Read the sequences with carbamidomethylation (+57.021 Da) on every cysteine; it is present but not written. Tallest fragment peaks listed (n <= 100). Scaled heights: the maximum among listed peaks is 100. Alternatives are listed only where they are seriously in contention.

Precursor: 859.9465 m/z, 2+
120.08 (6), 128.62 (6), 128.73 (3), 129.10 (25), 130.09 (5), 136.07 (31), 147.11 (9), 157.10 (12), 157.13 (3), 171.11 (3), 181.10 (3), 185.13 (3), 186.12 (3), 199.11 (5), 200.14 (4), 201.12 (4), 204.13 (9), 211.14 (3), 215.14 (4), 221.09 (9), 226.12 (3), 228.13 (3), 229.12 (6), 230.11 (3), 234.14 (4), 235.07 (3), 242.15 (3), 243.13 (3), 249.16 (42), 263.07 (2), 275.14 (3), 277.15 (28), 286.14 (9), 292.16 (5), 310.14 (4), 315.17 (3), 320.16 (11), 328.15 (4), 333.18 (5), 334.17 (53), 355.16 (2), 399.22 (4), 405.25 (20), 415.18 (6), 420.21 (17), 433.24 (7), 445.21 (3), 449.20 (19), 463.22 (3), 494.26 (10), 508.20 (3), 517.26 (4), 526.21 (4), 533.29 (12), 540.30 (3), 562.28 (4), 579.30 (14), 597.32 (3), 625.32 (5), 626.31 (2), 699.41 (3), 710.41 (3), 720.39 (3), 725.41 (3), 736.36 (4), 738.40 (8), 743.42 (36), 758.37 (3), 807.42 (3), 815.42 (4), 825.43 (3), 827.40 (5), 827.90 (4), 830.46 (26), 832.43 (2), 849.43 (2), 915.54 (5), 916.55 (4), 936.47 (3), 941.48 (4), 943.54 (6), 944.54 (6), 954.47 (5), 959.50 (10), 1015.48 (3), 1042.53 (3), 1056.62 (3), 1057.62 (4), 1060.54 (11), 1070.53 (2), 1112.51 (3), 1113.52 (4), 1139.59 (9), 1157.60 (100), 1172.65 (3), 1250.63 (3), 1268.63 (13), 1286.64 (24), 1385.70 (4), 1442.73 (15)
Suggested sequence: IYGVEPTESPLLSEGK (99%)
PTMs: none | Formula: C77H123N17O27 | Error: +0.6 ppm | Backbone bonds with an ion: 13 of 15 | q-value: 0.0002 | Neutral mass: 1717.878 Da
Fragment ions: 147.11 y1, 204.13 y2, 333.18 y3, 420.21 y4, 533.29 y5, 743.42 y7, 830.46 y8, 959.50 y9, 1060.54 y10, 1157.60 y11, 579.30 y11++, 1286.64 y12, 1385.70 y13, 1442.73 y14, 277.15 b2, 334.17 b3, 433.24 b4, 562.28 b5, 129.10 y1-H2O, 130.09 y1-NH3, 186.12 y2-H2O, 315.17 y3-H2O, 725.41 y7-H2O, 941.48 y9-H2O, 1042.53 y10-H2O, 1139.59 y11-H2O, 1268.63 y12-H2O, 249.16 a2, 405.25 a4, 157.10 int GV, 171.11 int PT-CO, 181.10 int PT-H2O, 199.11 int PT, 201.12 int LS, 211.14 int PL, 221.09 int YG, 229.12 int VE, 286.14 int GVE, 310.14 int EPT-H2O, 320.16 int YGV, 328.15 int EPT, 415.18 int PTES, 449.20 int YGVE, 540.30 int PLLSE, 597.32 int PLLSEG, 625.32 int PTESPL, 136.07 Y immonium

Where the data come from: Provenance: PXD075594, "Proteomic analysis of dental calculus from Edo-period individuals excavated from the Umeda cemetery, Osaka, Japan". Sample conditions: organism: Homo sapiens; material: dental calculus (archaeological). Enzyme: trypsin. Fragment spectra were generated by HCD and measured on Q Exactive Plus.